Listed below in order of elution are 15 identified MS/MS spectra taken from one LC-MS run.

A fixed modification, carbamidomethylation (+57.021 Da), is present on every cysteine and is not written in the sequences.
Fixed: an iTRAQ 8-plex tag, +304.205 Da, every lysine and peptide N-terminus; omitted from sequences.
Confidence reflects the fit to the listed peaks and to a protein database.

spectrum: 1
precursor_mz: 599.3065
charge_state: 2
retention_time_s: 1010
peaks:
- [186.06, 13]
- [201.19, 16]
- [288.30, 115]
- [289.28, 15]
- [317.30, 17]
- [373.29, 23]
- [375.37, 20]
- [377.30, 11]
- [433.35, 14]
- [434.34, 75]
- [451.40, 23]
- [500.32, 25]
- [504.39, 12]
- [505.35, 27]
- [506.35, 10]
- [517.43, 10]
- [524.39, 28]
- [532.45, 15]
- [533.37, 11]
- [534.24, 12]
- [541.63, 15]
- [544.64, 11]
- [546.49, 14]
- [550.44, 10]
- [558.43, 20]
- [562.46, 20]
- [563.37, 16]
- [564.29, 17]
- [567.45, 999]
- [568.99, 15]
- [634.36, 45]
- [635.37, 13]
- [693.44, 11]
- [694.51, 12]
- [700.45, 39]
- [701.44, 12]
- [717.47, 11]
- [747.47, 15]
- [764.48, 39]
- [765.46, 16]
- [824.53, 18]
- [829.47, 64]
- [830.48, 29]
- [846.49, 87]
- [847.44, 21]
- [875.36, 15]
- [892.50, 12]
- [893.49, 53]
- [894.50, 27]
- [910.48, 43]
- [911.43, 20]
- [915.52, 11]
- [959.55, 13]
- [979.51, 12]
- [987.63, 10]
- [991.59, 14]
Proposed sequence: EAEM(ox)ELR, 0.85; alternatively EMEESIR, 0.05
Another sequence also explains some of the peaks.
Modified residues: oxidation on M4 | Chemical formula: C42[13C]7H84N13[15N]O18S | Precursor neutral mass: 1196.598 Da
Ions assigned (best match): 288.30 -> y2+; 764.48 -> y6+; 434.34 -> b1+; 505.35 -> b2+; 634.36 -> b3+; 910.48 -> b5+; 893.49 -> b5-NH3+; 506.35 -> b2+ isotope; 635.37 -> b3+ isotope; 765.46 -> y6+ isotope; 894.50 -> b5-NH3+ isotope; 911.43 -> b5+ isotope

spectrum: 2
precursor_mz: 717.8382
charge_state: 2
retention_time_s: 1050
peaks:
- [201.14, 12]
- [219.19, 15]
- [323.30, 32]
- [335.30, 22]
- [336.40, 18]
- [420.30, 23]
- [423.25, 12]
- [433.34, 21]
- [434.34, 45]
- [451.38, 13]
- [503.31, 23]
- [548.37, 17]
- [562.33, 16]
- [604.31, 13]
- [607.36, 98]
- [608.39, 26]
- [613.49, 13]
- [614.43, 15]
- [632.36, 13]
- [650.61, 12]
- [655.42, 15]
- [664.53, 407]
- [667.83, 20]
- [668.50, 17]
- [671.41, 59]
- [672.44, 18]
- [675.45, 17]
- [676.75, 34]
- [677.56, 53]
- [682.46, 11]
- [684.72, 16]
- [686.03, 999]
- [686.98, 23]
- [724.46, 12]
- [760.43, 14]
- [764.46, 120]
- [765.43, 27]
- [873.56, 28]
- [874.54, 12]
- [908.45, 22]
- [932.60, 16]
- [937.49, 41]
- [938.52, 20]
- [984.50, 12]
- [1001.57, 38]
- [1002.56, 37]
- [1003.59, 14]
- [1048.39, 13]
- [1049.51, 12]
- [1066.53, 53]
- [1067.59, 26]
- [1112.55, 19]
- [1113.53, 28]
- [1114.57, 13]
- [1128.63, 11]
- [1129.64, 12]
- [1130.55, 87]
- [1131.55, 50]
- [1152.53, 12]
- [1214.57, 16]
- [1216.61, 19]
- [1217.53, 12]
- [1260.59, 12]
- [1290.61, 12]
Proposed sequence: ENTDM(ox)TTFR, 0.90
Modified residues: oxidation on M5 | Chemical formula: C52[13C]7H95N16[15N]O22S | Precursor neutral mass: 1433.662 Da
Ions assigned: 671.41 -> y5+; 1001.57 -> y8+; 434.34 -> b1+; 764.46 -> b4+; 1113.53 -> b7+; 672.44 -> y5+ isotope; 765.43 -> b4+ isotope; 1114.57 -> b7+ isotope

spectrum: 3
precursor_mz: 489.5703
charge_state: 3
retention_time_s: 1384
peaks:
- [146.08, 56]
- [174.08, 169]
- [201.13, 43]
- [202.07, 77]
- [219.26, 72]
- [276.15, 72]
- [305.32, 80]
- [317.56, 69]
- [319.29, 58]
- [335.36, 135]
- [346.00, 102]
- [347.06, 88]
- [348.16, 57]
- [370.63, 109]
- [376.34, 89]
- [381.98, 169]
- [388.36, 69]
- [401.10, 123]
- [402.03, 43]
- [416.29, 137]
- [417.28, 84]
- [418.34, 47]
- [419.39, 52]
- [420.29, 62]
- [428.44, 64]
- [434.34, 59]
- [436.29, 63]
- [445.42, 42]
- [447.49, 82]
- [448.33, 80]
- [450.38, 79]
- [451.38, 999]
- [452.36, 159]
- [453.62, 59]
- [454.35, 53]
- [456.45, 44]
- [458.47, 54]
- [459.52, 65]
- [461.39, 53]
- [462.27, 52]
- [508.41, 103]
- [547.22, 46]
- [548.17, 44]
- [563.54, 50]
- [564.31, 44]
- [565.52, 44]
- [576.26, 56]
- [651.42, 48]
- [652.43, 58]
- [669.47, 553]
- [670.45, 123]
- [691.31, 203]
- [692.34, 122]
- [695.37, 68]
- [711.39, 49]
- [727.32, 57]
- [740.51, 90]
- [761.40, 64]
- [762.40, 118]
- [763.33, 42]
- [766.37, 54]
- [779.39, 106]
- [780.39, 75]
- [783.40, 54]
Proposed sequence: FCQSSTYNR, 0.90
Modified residues: only the fixed ones | Chemical formula: C55[13C]7H95N18[15N]O20S | Precursor neutral mass: 1465.689 Da
Ions assigned: 727.32 -> y6+; 428.44 -> y7++; 740.51 -> b3+; 508.41 -> y8++ or b6++

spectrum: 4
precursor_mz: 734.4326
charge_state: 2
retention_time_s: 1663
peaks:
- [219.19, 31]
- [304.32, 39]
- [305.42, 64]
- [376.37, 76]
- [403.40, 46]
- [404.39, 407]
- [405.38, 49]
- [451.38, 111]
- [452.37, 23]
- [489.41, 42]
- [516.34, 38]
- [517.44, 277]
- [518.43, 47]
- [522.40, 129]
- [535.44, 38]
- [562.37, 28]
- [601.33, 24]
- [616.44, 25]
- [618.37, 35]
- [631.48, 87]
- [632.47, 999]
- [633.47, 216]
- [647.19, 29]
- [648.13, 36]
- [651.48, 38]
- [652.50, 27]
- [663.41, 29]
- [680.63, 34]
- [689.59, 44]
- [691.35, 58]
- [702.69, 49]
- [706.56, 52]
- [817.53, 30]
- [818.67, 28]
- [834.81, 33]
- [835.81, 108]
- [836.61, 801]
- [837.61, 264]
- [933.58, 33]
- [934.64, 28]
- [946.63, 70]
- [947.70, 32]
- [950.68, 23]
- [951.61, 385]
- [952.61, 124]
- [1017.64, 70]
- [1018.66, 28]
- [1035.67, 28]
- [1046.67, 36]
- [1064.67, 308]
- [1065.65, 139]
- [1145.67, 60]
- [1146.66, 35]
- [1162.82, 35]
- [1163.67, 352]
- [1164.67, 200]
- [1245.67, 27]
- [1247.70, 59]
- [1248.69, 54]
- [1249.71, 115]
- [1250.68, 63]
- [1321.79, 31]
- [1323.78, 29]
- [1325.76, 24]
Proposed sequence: VLDGQEAK, 0.99
Modified residues: only the fixed ones | Chemical formula: C50[13C]14H110N16[15N]2O20 | Precursor neutral mass: 1466.851 Da
Ions assigned: 451.38 -> y1+; 522.40 -> y2+; 651.48 -> y3+; 836.61 -> y5+; 951.61 -> y6+; 1064.67 -> y7+; 404.39 -> b1+; 517.44 -> b2+; 632.47 -> b3+; 689.59 -> b4+; 817.53 -> b5+; 946.63 -> b6+; 1017.64 -> b7+; 933.58 -> y6-H2O+; 1046.67 -> y7-H2O+; 376.37 -> a1+; 489.41 -> a2+; 405.38 -> b1+ isotope; 452.37 -> y1+ isotope; 518.43 -> b2+ isotope; 837.61 -> y5+ isotope; 947.70 -> b6+ isotope; 952.61 -> y6+ isotope; 1018.66 -> b7+ isotope; 1065.65 -> y7+ isotope

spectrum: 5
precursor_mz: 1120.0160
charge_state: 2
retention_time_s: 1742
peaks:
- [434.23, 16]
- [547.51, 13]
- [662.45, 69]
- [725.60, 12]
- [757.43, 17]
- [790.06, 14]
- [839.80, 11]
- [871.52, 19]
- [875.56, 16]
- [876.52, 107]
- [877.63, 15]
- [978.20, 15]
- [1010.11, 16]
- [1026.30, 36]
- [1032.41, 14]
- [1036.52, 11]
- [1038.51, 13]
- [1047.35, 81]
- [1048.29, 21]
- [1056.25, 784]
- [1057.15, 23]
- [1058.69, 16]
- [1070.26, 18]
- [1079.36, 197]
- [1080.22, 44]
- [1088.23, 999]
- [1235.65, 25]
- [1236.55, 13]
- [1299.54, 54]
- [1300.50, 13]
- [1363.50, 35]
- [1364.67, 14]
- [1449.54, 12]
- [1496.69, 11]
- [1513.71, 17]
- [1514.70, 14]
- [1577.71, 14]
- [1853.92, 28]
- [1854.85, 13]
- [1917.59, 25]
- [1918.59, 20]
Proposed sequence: EIDVDRSGTM(ox)NSYEM(ox)R, 0.90
Modified residues: oxidation on M10 and oxidation on M15 | Chemical formula: C83[13C]7H147N26[15N]O35S2 | Precursor neutral mass: 2238.017 Da
Ions assigned: 1363.50 -> y11+; 662.45 -> b3+; 876.52 -> b5+; 1917.59 -> b14+; 877.63 -> b5+ isotope; 1364.67 -> y11+ isotope; 1918.59 -> b14+ isotope

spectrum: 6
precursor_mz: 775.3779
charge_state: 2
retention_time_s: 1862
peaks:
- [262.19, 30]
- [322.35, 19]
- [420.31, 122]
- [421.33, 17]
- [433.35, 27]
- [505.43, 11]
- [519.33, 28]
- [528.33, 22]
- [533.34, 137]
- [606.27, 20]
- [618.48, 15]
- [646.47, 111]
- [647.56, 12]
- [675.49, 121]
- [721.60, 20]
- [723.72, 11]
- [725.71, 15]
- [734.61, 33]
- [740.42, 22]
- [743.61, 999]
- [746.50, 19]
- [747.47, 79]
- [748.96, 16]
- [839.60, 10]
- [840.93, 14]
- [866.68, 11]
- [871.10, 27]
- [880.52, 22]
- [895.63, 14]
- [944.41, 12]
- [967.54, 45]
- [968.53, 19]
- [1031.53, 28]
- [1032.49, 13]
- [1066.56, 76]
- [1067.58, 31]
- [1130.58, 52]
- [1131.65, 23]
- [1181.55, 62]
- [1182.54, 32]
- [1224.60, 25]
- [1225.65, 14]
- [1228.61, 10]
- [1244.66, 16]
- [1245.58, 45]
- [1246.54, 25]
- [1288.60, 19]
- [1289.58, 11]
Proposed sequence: DVSGM(ox)FTTESR, 0.90
Modified residues: oxidation on M5 | Chemical formula: C57[13C]7H104N17[15N]O24S | Precursor neutral mass: 1548.741 Da
Ions assigned: 262.19 -> y2+; 740.42 -> y6+; 1031.53 -> y9+; 1130.58 -> y10+; 420.31 -> b1+; 519.33 -> b2+; 606.27 -> b3+; 646.47 -> b4-NH3+; 421.33 -> b1+ isotope; 647.56 -> b4-NH3+ isotope; 1032.49 -> y9+ isotope

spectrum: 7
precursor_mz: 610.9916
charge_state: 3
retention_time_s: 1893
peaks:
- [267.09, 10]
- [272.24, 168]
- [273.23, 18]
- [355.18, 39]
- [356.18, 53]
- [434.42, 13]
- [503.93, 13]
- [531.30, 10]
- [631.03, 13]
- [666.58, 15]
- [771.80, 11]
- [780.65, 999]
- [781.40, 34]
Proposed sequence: ELRDQNAEALDPR, 0.90
Modified residues: only the fixed ones | Chemical formula: C69[13C]7H127N24[15N]O27 | Precursor neutral mass: 1829.953 Da
Ions assigned: 272.24 -> y2+; 780.65 -> b11++

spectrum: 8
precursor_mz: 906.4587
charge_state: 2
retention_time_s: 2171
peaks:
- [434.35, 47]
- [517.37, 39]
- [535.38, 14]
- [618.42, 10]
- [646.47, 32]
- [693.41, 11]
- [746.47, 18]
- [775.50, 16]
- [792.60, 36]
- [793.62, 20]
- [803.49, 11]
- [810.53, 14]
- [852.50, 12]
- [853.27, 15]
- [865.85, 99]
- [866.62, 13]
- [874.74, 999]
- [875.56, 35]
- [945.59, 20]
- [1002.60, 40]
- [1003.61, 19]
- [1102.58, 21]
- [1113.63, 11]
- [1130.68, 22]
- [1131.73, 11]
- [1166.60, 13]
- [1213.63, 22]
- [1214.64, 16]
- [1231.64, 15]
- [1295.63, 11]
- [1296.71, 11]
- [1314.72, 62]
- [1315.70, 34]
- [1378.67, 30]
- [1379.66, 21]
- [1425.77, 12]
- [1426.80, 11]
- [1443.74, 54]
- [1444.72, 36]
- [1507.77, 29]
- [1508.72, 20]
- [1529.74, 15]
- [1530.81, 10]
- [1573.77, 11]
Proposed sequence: ETM(ox)QGGLEETLQR, 0.90
Modified residues: oxidation on M3 | Chemical formula: C67[13C]7H126N21[15N]O28S | Precursor neutral mass: 1810.903 Da
Ions assigned: 646.47 -> y5+; 1002.60 -> y9+; 1130.68 -> y10+; 434.35 -> b1+; 810.53 -> b4+; 792.60 -> b4-H2O+; 793.62 -> b4-H2O+ isotope; 1003.61 -> y9+ isotope; 1131.73 -> y10+ isotope

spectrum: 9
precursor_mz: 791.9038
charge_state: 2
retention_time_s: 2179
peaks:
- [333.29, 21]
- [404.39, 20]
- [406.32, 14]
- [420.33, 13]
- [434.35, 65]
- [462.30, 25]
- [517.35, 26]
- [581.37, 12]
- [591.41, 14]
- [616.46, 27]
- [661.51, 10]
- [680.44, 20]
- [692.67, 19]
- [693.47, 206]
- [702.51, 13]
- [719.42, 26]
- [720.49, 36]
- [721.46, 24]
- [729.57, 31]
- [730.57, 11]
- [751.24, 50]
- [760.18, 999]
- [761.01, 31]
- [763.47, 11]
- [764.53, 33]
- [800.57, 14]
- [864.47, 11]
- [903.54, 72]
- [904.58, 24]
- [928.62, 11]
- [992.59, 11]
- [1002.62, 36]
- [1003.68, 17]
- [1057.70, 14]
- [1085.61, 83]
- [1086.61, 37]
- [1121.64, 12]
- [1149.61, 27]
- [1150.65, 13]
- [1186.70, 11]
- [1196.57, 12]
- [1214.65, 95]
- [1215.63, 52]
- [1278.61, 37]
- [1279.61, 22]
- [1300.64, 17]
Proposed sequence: EM(ox)VLAQEESAR, 0.90
Modified residues: oxidation on M2 | Chemical formula: C58[13C]7H111N18[15N]O24S | Precursor neutral mass: 1581.793 Da
Ions assigned: 333.29 -> y3+; 462.30 -> y4+; 719.42 -> y6+; 903.54 -> y8+; 1002.62 -> y9+; 1149.61 -> y10+; 434.35 -> b1+; 581.37 -> b2+; 680.44 -> b3+; 992.59 -> b6+; 1121.64 -> b7+; 904.58 -> y8+ isotope; 1003.68 -> y9+ isotope; 1150.65 -> y10+ isotope

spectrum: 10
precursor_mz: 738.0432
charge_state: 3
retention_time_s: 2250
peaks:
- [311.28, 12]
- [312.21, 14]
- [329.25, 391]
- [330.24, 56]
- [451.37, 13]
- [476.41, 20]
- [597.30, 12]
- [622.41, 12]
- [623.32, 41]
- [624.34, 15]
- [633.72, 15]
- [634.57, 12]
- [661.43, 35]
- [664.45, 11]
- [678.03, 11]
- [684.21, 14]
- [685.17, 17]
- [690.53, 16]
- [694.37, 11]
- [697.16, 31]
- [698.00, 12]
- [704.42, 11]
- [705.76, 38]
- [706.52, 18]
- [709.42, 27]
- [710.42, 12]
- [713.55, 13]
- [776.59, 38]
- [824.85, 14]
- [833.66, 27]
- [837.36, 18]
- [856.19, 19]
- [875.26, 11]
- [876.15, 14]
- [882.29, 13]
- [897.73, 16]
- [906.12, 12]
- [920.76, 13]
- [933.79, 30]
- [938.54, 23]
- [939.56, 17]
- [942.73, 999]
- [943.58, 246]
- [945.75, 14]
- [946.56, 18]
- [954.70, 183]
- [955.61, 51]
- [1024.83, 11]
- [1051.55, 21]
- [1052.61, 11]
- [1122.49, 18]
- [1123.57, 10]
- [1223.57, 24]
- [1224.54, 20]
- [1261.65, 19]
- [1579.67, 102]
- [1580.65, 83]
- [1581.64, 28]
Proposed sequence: PGSDTALTVDRTYSDPGR, 0.90
Modified residues: only the fixed ones | Chemical formula: C86[13C]7H150N27[15N]O34 | Precursor neutral mass: 2211.108 Da
Ions assigned: 329.25 -> y3+; 476.41 -> y8++; 776.59 -> y14++; 661.43 -> b4+; 833.66 -> b6+; 709.42 -> b11++; 942.73 -> b15++

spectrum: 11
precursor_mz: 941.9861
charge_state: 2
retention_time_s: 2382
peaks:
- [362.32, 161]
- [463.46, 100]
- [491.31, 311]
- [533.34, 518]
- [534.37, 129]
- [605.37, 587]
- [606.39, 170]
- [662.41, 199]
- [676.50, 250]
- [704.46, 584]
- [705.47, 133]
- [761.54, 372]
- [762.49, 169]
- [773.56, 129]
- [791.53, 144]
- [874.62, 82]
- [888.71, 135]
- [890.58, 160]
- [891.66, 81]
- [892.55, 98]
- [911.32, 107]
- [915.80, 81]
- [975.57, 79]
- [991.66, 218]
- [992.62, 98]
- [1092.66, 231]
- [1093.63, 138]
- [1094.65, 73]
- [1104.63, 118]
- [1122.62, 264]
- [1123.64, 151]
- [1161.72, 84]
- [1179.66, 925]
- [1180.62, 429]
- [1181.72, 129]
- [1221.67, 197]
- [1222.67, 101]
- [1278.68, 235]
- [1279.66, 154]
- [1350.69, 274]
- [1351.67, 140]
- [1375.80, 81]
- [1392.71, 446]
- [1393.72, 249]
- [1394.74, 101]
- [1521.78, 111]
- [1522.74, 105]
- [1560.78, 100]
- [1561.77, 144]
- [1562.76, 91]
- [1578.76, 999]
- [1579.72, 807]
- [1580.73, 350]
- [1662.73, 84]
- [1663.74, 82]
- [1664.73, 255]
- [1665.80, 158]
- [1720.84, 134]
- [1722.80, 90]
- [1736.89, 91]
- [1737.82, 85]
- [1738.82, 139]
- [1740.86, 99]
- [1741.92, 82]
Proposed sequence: GENVSTTEVEGTLSR, 0.99
Modified residues: only the fixed ones | Chemical formula: C70[13C]7H131N22[15N]O31 | Precursor neutral mass: 1881.958 Da
Ions assigned: 533.34 -> y5+; 662.41 -> y6+; 761.54 -> y7+; 890.58 -> y8+; 991.66 -> y9+; 1092.66 -> y10+; 1179.66 -> y11+; 1278.68 -> y12+; 1392.71 -> y13+; 1521.78 -> y14+; 362.32 -> b1+; 491.31 -> b2+; 605.37 -> b3+; 704.46 -> b4+; 791.53 -> b5+; 892.55 -> b6+; 1122.62 -> b8+; 1221.67 -> b9+; 1350.69 -> b10+; 773.56 -> b5-H2O+; 874.62 -> b6-H2O+; 975.57 -> b7-H2O+; 1104.63 -> b8-H2O+; 463.46 -> a2+; 676.50 -> a4+; 534.37 -> y5+ isotope; 606.39 -> b3+ isotope; 705.47 -> b4+ isotope; 762.49 -> y7+ isotope; 891.66 -> y8+ isotope; 992.62 -> y9+ isotope; 1093.63 -> y10+ isotope; 1123.64 -> b8+ isotope; 1180.62 -> y11+ isotope; 1222.67 -> b9+ isotope; 1279.66 -> y12+ isotope; 1351.67 -> b10+ isotope; 1393.72 -> y13+ isotope; 1522.74 -> y14+ isotope

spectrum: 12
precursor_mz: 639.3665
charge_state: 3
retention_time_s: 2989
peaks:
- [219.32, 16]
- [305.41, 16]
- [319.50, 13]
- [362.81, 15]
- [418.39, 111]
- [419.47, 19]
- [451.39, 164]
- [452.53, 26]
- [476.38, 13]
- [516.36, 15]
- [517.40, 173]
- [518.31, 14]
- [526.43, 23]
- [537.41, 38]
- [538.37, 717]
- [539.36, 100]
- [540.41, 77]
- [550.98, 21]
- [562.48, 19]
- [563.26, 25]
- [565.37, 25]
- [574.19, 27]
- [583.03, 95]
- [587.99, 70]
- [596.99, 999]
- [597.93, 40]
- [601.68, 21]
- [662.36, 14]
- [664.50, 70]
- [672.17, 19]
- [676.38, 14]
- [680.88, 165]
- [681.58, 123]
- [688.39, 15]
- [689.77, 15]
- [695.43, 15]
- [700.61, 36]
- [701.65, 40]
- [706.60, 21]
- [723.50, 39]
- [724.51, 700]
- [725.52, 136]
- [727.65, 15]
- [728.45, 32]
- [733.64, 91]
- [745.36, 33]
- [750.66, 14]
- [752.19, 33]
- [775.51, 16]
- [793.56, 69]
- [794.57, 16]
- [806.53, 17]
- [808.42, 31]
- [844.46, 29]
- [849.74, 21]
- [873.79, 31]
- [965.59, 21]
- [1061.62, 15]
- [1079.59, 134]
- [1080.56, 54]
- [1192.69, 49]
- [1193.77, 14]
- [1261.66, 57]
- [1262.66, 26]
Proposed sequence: IVFEDGNISVSK, 0.99
Modified residues: only the fixed ones | Chemical formula: C72[13C]14H142N20[15N]2O26 | Precursor neutral mass: 1915.078 Da
Ions assigned: 451.39 -> y1+; 538.37 -> y2+; 724.51 -> y4+; 700.61 -> y10++; 418.39 -> b1+; 517.40 -> b2+; 664.50 -> b3+; 793.56 -> b4+; 965.59 -> b6+; 1079.59 -> b7+; 1192.69 -> b8+; 596.99 -> b8++; 733.64 -> b11++; 706.60 -> y4-H2O+; 587.99 -> b8-H2O++; 1261.66 -> b9-H2O+; 680.88 -> b10-H2O++; 419.47 -> b1+ isotope; 452.53 -> y1+ isotope; 518.31 -> b2+ isotope; 539.36 -> y2+ isotope; 725.52 -> y4+ isotope; 794.57 -> b4+ isotope; 1080.56 -> b7+ isotope; 1193.77 -> b8+ isotope; 1262.66 -> b9-H2O+ isotope

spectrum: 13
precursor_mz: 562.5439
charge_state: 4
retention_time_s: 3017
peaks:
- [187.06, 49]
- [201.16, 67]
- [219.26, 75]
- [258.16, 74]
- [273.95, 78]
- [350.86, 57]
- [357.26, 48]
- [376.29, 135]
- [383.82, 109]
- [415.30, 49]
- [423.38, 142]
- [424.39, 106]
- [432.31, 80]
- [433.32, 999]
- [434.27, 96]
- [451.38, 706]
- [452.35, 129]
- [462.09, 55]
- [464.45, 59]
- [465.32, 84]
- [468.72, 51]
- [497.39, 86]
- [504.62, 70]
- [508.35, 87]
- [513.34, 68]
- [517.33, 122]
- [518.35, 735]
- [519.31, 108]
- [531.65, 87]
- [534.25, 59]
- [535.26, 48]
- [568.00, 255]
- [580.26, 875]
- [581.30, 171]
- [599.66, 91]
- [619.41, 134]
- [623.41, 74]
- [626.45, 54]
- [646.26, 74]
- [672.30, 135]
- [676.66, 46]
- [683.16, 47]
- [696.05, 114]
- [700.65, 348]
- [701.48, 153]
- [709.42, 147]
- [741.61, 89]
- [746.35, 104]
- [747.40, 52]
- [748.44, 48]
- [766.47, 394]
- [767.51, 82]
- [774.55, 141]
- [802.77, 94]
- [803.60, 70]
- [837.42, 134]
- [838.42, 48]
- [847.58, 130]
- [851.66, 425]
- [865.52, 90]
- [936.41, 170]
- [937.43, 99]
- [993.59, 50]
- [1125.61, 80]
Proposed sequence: AGLPGFYDPCVGEEK, 0.99
Modified residues: only the fixed ones | Chemical formula: C87[13C]14H155N23[15N]2O30S | Precursor neutral mass: 2246.146 Da
Ions assigned: 451.38 -> y1+; 580.26 -> y2+; 709.42 -> y3+; 766.47 -> y4+; 383.82 -> y4++; 865.52 -> y5+; 513.34 -> y6++; 619.41 -> y8++; 774.55 -> y10++; 802.77 -> y11++; 851.66 -> y12++; 936.41 -> y14++; 376.29 -> b1+; 847.58 -> b6+; 1125.61 -> b8+; 741.61 -> b11++; 415.30 -> b2-H2O+; 518.35 -> a3+; 700.65 -> y9++ or b5+; 452.35 -> y1+ isotope; 581.30 -> y2+ isotope; 767.51 -> y4+ isotope

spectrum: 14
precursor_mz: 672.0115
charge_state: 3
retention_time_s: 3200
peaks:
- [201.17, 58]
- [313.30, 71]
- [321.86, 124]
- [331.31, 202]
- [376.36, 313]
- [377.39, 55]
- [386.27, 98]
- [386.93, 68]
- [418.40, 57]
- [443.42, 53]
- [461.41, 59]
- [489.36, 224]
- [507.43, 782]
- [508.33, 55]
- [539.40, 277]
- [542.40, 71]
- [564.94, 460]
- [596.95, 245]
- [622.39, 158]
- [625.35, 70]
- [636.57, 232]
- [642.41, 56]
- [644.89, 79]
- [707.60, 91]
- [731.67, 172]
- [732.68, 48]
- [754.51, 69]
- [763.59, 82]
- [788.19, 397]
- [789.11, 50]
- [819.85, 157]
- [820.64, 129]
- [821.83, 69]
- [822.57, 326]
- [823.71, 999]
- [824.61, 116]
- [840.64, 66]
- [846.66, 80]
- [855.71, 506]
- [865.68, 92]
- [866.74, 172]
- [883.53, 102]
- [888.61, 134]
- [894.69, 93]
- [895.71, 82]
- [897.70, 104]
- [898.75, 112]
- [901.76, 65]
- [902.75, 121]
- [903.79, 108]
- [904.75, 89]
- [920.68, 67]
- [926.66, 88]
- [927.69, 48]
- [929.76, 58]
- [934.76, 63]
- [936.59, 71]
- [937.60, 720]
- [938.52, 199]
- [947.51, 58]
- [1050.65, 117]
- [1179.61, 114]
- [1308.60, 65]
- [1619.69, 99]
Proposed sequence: ALFADDIEEM(ox)VERR, 0.99
Modified residues: oxidation on M10 | Chemical formula: C79[13C]7H140N23[15N]O29S | Precursor neutral mass: 2013.013 Da
Ions assigned: 331.31 -> y2+; 418.40 -> y6++; 539.40 -> y8++; 596.95 -> y9++; 763.59 -> y12++; 819.85 -> y13++; 376.36 -> b1+; 489.36 -> b2+; 636.57 -> b3+; 707.60 -> b4+; 822.57 -> b5+; 937.60 -> b6+; 1050.65 -> b7+; 1179.61 -> b8+; 1308.60 -> b9+; 920.68 -> b13++; 313.30 -> y2-H2O+; 443.42 -> y3-NH3+; 542.40 -> y4-NH3+; 947.51 -> y7-NH3+; 754.51 -> y12-H2O++; 461.41 -> a2+; 377.39 -> b1+ isotope; 938.52 -> b6+ isotope

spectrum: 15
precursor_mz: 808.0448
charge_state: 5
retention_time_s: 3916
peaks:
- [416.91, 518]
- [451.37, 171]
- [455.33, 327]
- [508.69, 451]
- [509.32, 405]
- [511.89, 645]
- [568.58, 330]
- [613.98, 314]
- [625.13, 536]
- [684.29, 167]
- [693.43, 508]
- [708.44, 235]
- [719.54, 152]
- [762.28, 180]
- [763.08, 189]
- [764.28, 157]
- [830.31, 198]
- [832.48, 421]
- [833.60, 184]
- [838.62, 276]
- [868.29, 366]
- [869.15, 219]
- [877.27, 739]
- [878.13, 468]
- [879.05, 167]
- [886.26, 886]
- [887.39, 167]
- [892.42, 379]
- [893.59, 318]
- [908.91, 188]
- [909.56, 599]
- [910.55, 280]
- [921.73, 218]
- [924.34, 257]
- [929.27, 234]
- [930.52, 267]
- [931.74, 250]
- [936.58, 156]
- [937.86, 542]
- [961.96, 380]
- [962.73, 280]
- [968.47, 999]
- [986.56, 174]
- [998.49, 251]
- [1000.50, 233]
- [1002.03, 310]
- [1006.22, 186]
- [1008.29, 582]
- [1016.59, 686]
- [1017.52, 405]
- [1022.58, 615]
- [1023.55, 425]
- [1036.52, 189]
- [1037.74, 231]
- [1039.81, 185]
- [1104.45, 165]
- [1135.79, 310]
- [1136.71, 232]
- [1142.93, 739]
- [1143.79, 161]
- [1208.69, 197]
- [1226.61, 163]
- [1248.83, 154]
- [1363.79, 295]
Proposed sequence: SIFGEALLIDPLDKYPLSAGTPLPSPQDLM(ox)GR, 0.90
Modified residues: oxidation on M30 | Chemical formula: C169[13C]14H295N43[15N]2O54S | Precursor neutral mass: 4035.188 Da
Ions assigned: 832.48 -> y7+; 416.91 -> y7++; 1016.59 -> y9+; 1226.61 -> y11+; 613.98 -> y11++; 877.27 -> y17++; 930.52 -> y23+++; 838.62 -> b5+; 909.56 -> b6+; 1022.58 -> b7+; 1135.79 -> b8+; 1248.83 -> b9+; 1363.79 -> b10+; 1142.93 -> b15++; 998.49 -> y9-H2O+; 1208.69 -> y11-H2O+; 833.60 -> y7+ isotope; 910.55 -> b6+ isotope; 1017.52 -> y9+ isotope; 1023.55 -> b7+ isotope; 1136.71 -> b8+ isotope

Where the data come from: The sample derives from Rattus rattus. The protease here was trypsin. Tandem mass spectra were obtained on LTQ Orbitrap Velos by means of CID fragmentation. Expect fragment mass errors of up to 0.5 m/z.